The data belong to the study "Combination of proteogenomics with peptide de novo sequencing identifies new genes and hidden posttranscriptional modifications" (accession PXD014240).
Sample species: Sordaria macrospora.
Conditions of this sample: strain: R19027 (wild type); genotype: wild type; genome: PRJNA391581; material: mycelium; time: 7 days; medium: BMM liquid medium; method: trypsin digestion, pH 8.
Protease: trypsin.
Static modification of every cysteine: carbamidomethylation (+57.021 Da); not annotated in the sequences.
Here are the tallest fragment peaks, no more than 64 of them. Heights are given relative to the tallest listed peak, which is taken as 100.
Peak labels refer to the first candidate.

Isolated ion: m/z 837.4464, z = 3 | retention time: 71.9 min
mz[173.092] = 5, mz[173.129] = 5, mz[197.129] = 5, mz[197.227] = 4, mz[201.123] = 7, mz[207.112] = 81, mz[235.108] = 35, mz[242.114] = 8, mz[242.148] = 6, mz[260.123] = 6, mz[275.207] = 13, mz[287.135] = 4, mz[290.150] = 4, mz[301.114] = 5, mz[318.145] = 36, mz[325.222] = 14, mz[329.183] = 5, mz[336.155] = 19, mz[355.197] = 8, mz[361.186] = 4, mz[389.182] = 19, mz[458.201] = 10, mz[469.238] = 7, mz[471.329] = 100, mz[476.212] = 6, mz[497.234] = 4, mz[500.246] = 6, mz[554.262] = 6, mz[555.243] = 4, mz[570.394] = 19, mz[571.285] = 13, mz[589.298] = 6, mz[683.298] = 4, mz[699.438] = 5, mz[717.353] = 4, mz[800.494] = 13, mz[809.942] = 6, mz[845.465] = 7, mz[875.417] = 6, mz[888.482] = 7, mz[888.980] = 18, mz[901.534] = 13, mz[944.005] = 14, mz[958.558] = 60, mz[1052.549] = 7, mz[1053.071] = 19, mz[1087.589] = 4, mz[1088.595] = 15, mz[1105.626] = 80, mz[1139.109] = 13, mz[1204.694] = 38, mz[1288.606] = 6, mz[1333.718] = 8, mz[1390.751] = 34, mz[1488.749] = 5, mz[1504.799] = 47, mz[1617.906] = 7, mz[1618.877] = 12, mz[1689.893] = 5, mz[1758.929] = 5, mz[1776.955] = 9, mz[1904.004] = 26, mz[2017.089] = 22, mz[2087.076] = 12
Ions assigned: {"275.21": "y2+ +KK", "471.33": "y4+ +PV", "570.39": "y5+ +V", "699.44": "y6+ +E", "800.49": "y7+ +T", "901.53": "y8+ +T", "958.56": "y9+ +G", "1105.63": "y10+ +F", "1204.69": "y11+ +V", "1333.72": "y12+ +E", "1390.75": "y13+ +G", "1504.80": "y14+ +N", "888.48": "y17++ +SAL", "1904.00": "y18+ +Q", "2017.09": "y19+ +L", "235.11": "b2+ +SF", "336.16": "b3+ +T", "1088.60": "y10-NH3+", "1758.93": "y17-NH3+", "944.01": "y18-NH3++", "2087.08": "y20-NH3+", "318.15": "b3-H2O+", "389.18": "b4-H2O+", "476.21": "b5-H2O+", "589.30": "b6-H2O+", "717.35": "b7-H2O+", "875.42": "b9-H2O+", "1288.61": "b13-H2O+", "207.11": "a2+", "173.09": "internal TA", "173.13": "internal SL-CO", "197.13": "internal VP", "201.12": "internal SL", "242.11": "internal TAS-H2O", "242.15": "internal LQ", "260.12": "internal TAS", "287.14": "internal QSA", "301.11": "internal NGE", "325.22": "internal PVK", "329.18": "internal SLQ"}
Best hit: SFTASLQSALNGEVFGTTEVPVKK
Conf.: 0.99
Mods: none | Explained intensity: 82% | From protein: non-reducing end alpha-L-arabinofuranosidase (SMACR_03542, A0A8S9A4T6) | Location: 154-177 | Measured neutral mass: 2509.317 Da